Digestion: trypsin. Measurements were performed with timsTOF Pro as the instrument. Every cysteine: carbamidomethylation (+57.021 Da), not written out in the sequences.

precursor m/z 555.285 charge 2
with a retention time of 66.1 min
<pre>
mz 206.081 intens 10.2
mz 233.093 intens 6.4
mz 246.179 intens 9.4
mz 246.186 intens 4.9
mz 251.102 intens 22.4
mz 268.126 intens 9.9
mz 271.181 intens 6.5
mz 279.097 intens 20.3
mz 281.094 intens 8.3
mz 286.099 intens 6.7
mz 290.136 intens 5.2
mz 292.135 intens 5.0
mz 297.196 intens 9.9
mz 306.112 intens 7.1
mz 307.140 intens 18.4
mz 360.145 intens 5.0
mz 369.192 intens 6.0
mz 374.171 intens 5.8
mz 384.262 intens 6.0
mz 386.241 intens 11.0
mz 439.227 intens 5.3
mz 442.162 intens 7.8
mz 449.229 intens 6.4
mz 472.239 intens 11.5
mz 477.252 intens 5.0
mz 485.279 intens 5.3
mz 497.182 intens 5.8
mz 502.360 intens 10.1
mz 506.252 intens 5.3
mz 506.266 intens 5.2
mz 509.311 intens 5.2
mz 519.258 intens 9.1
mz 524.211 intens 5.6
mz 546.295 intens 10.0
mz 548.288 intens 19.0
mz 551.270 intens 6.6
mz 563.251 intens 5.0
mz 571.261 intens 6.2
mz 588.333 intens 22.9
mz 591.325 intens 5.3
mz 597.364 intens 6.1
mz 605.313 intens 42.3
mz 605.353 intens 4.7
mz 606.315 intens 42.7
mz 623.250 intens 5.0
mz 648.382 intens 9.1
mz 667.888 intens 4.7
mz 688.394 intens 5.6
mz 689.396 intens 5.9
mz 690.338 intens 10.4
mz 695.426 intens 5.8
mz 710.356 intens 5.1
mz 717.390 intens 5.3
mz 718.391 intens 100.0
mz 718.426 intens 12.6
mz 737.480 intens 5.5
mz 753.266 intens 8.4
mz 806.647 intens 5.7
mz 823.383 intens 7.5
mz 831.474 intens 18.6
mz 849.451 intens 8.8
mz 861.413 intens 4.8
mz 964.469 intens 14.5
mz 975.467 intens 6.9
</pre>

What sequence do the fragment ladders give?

Precursor at m/z 555.285 and 2+, hence neutral mass 1108.555 Da.

y series, read from the C-terminus, starting from water plus a proton (19.018):
y2 307.140: +288.122 = a mass that would fit C(+57.02) + K
y4 477.252: +170.112 = a mass that would fit A + V, or G + L/I
y5 548.288: +71.036 = A
y6 605.313: +57.025 = G
y7 718.391: +113.078 = L/I
y8 831.474: +113.083 = L/I
MH+ exceeds the last y ion by 278.09, corresponding to a mass that would fit D + Y, or M + M(+15.99)

We read the b series from the N-terminus, starting from a proton (1.007):
b2 279.097: +278.090 = a mass that would fit D + Y, or F + M, or M + M(+15.99)
b? 690.338: +411.241 = a stretch that the mass alone does not identify
The whole peptide (MH+ - H2O) lies 401.21 above the last b ion, matching a stretch that the mass alone does not identify

Joining the ladders at b 690.338 and y 477.252: 57.02 = G
Joining the ladders at b 690.338 and y 307.140: 113.09 = L/I

Putting the steps together: [278.090 Da]LLGAGL[288.122 Da]. This is not a full sequence. Read L as L or I.

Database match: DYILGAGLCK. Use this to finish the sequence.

DY weighs 278.090, for the gap of 278.090.
C[Carbamidomethyl]K weighs 288.126, for the gap of 288.122.
Its calculated mass is 1108.559 Da, and the precursor gives 1108.555.

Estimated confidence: firm
Annotation: y(2)+ 307.140, y(4)+ 477.252, y(5)+ 548.288, y(6)+ 605.313, y(7)+ 718.391, y(8)+ 831.474, b(2)+ 279.097, b(7)+ 690.338, b(3)-H2O+ 374.171, a(2)+ 251.102